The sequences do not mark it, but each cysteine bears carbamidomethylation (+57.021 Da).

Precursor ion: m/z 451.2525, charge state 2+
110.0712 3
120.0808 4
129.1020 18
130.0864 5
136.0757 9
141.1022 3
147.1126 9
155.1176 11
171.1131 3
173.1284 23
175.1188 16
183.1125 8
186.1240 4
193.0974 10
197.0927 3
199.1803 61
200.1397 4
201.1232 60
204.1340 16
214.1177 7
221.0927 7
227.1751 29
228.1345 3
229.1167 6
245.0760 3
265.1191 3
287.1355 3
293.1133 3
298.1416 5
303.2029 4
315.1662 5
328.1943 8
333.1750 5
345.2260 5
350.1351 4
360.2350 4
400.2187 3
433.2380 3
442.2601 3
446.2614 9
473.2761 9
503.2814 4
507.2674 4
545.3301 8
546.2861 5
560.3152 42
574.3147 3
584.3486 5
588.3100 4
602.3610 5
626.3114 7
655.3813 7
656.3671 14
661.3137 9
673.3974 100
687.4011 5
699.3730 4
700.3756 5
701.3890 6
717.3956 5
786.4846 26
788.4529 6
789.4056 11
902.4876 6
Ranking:
1. DIQVLEGK (0.99)
PTMs: none; Elemental formula: C39H68N10O14; Calculated monoisotopic mass: 900.4916 Da; Precursor error: -1.3 ppm; Bond coverage: 7 of 7; Protein match: NudC domain-containing protein 1 (Nudcd1, Q6PIP5); Location: 316-323; Order taken from the database: none
Ions assigned: 147.1126 -> y1, 204.1340 -> y2, 333.1750 -> y3, 446.2614 -> y4, 545.3301 -> y5, 673.3974 -> y6, 786.4846 -> y7, 229.1167 -> b2, 129.1020 -> y1-18, 130.0864 -> y1-17, 186.1240 -> y2-18, 315.1662 -> y3-18, 655.3813 -> y6-18, 656.3671 -> y6-17, 328.1943 -> y6-18(2+), 201.1232 -> a2, 200.1397 -> int(QV-28), 228.1345 -> int(QV)

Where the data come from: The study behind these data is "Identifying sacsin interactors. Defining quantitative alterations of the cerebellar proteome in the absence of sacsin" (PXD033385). Species listed for the study: Homo sapiens and Mus musculus. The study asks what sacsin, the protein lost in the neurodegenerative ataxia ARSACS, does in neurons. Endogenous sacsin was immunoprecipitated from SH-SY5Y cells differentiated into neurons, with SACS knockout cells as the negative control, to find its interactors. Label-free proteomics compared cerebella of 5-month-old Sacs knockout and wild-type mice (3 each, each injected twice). Sample details: strain: C57BL/6; material: cerebellum; genotype: wild type; extract: whole tissue lysate (8 M urea); method: Orbitrap Exploris 480. Digest: trypsin. The peptide ions were fragmented by HCD.